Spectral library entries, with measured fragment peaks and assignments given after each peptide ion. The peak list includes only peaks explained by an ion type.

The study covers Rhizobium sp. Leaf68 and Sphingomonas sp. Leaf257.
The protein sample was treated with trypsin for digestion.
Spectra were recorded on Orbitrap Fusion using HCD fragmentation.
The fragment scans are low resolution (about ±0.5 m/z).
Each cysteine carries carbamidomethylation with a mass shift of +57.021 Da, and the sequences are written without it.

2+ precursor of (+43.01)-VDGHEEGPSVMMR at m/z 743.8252
175.15 399 y1
289.20 108 y2-NH3
424.26 330 a4
437.21 252 y3
452.07 349 b4
453.16 115 b4 isotope
581.19 332 b5
586.91 538 y10 2+
615.43 759 y11 2+
663.75 136 y12-H2O 2+
672.80 580 y12 2+
710.33 258 b6
720.36 270 y6
735.05 648 prec-H2O 2+
777.33 999 y7
778.28 195 y7 isotope
906.45 731 y8
907.49 246 y8 isotope
1017.43 103 y9-H2O
1035.49 753 y9
1036.39 294 y9 isotope
P(correct): 85%